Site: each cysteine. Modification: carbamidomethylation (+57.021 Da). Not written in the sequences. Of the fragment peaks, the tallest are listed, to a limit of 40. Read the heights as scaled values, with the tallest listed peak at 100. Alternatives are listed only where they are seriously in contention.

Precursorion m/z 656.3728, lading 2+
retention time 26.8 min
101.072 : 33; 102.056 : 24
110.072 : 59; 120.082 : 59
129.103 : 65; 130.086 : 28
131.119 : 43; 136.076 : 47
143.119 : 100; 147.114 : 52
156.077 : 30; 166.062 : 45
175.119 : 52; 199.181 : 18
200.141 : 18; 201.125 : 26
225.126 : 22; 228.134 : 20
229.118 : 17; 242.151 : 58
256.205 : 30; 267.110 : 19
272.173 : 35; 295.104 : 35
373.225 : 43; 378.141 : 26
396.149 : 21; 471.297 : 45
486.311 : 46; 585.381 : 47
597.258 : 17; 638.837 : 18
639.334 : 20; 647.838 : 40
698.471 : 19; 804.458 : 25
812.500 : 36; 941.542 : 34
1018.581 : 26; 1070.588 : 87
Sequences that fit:
  LQEENLVITPR [99%]
PTMs: none | Theoretical neutral mass: 1310.7194 Da | Error: +8.9 ppm | Intensity explained: 36% | Protein match: Villin-1 (VIL1, P09327) | Protein positions: 610-620 | Organism: Homo sapiens | Measured neutral mass: 1310.731 Da | Order not fixed by the main ion series: L1-Q2, N5-L6
Assignments: 1070.588 = y9, 242.151 = b2, 175.119 = y1, 585.381 = y5, 486.311 = y4, 373.225 = y3, 812.500 = y7, 272.173 = y2, 941.542 = y8, 101.072 = immonium Q, 102.056 = immonium E, 225.126 = b2-NH3, 597.258 = b5-NH3

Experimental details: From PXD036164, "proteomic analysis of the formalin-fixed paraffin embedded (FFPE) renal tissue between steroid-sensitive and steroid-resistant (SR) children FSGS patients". Taxon: Homo sapiens. Pediatric focal segmental glomerulosclerosis patients were compared by steroid response to find proteins and pathways linked to steroid resistance. Formalin-fixed paraffin-embedded renal biopsies from steroid-sensitive and steroid-resistant patients were profiled by label-free LC-MS/MS proteomics. Conditions of this sample: material: kidney biopsy, formalin-fixed paraffin-embedded; clinical group: focal segmental glomerulosclerosis (children). Protease used: trypsin. These are HCD spectra acquired on Q Exactive HF.